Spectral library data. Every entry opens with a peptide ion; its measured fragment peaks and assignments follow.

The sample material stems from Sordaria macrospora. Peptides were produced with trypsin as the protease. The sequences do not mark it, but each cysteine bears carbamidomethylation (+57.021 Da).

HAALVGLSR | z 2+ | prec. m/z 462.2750
  (110.071) 100 (H immonium)
  (715.445) 98 (y7)
  (209.103) 86 (b2)
  (786.482) 62 (y8)
  (181.108) 42 (a2)
  (644.409) 25 (y6)
  (531.323) 18 (y5)
  (262.129) 18 (b3-18)
  (432.255) 15 (y4)
  (280.140) 15 (b3)
  (453.268) 13 (parent-18^2)
  (393.223) 8 (b4)
  (175.119) 8 (y1)
  (138.066) 7
  (86.097) 5 (L/I immonium)
  (164.082) 5
  (415.229) 4 (y4-17)
  (197.258) 3
  (129.102) 3
  (136.087) 3
  (245.124) 3 (y2-17)
  (359.028) 2
  (256.166) 2 (internal-AAL)
  (192.076) 2
  (492.294) 2 (b5)
  (84.081) 2
  (698.429) 2
  (514.300) 2 (y5-17)
  (126.442) 2
  (365.230) 1 (a4)
  (749.947) 1
  (166.062) 1
  (626.396) 1 (y6-18)
  (158.093) 1 (y1-17)
  (426.306) 1
  (697.443) 1
  (301.786) 1
  (532.700) 1
  (126.424) 1
  (70.066) 1
  (136.077) 1
Confidence: 0.99

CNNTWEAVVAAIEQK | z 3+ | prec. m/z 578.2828
  (659.375) 100 (y6)
  (758.444) 73 (y7)
  (588.334) 55 (y5)
  (876.323) 31 (b7)
  (859.311) 31 (b7-17)
  (386.205) 29 (y3-18)
  (517.297) 25 (y4)
  (805.289) 23 (b6)
  (275.171) 20 (y2)
  (404.213) 18 (y3)
  (490.172) 17 (b4)
  (259.122) 16
  (143.118) 14 (internal-AV-28)
  (171.113) 13 (internal-AV)
  (258.144) 12 (y2-17)
  (958.367) 11 (b8-17)
  (159.092) 10 (W immonium)
  (129.102) 9 (y1-18)
  (120.080) 8
  (147.112) 8 (y1)
  (676.238) 8 (b5)
  (858.499) 8
  (857.512) 7 (y8)
  (787.278) 7 (b6-18)
  (242.150) 6 (internal-VAA)
  (858.324) 6 (b7-18)
  (658.244) 6 (b5-18)
  (257.162) 6 (y2-18)
  (258.111) 6
  (842.295) 5
  (126.481) 5
  (369.177) 4
  (147.077) 4
  (157.133) 4 (internal-AI-28)
  (185.128) 4 (internal-AI)
  (126.499) 4
  (316.129) 4 (internal-WE)
  (676.564) 4
  (472.161) 3 (b4-18)
  (130.087) 3 (y1-17)
  (130.050) 3
  (136.076) 3
  (171.149) 3
  (389.124) 3 (b3)
  (126.457) 3
  (243.133) 3 (internal-IE)
  (216.099) 3 (internal-NT)
  (241.078) 3
  (270.181) 3 (internal-AVV)
  (129.066) 2
  (126.562) 2
Confidence: 0.99

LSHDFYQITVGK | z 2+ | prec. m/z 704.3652
  (204.134) 100 (y2)
  (110.071) 83 (H immonium)
  (1071.551) 81
  (129.102) 62 (y1-18)
  (604.809) 59
  (136.076) 46 (Y immonium)
  (404.250) 43 (y4)
  (303.202) 38 (y3)
  (446.271) 37
  (963.449) 36
  (892.399) 35
  (147.113) 31 (y1)
  (253.093) 31 (internal-HD)
  (958.454) 27
  (956.536) 27
  (808.448) 27 (y7)
  (993.495) 27
  (338.181) 26 (b3)
  (696.347) 25
  (728.280) 24
  (453.209) 24 (b4)
  (1088.520) 23 (b9-17)
  (120.081) 21 (F immonium)
  (1005.487) 20
  (320.173) 20 (b3-18)
  (186.123) 18 (y2-18)
  (763.342) 18 (b6)
  (560.197) 18
  (130.086) 18 (y1-17)
  (891.405) 18 (b7)
  (1070.540) 17 (y9)
  (173.129) 16 (a2)
  (225.098) 16 (internal-SH)
  (648.328) 15
  (962.442) 15
  (600.285) 14 (b5)
  (201.123) 13 (b2)
  (101.070) 12 (Q immonium)
  (1252.610) 11
  (175.119) 11
  (692.296) 11
  (302.162) 10
  (215.139) 10 (internal-IT)
  (223.155) 9
  (517.334) 9 (y5)
  (887.409) 8
  (169.097) 8
  (645.391) 8 (y6)
  (839.386) 7
  (1106.529) 7
  (729.296) 7
  (1062.501) 7
  (841.374) 6
  (609.328) 6
  (680.364) 6
  (695.860) 6 (parent-17^2)
  (604.311) 6 (y10^2)
  (987.477) 6
  (945.430) 6
  (791.397) 5
  (595.804) 5 (y10-17^2)
  (340.124) 5 (internal-SHD)
  (317.221) 5
  (294.181) 5
Confidence: 0.99

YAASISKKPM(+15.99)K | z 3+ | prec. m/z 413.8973
  (136.076) 100 (Y immonium)
  (207.113) 33 (a2)
  (734.425) 18 (y6)
  (503.292) 18 (y9^2)
  (86.096) 14 (L/I immonium)
  (538.810) 14 (y10^2)
  (391.199) 13 (y3)
  (129.102) 9 (y1-18)
  (670.423) 8 (y6-64)
  (147.044) 8
  (235.107) 8 (b2)
  (119.049) 6
  (395.864) 6
  (230.113) 4 (internal-AAS)
  (506.809) 4 (y10-64^2)
  (471.289) 4 (y9-64^2)
  (173.128) 4
  (467.772) 4 (y8^2)
  (115.087) 4 (internal-AA-28)
  (377.867) 3
  (198.331) 3
  (327.200) 3 (y3-64)
  (519.296) 3 (y4)
  (126.437) 3
  (143.081) 3 (internal-AA)
  (216.134) 3 (internal-SK)
  (297.190) 3
  (367.847) 3
  (518.585) 3
  (198.309) 2
  (212.103) 2 (internal-AAS-18)
  (126.458) 2
  (113.188) 2
  (342.925) 2
  (126.448) 2
  (126.402) 2
  (136.711) 2
  (91.055) 1
Confidence: 0.99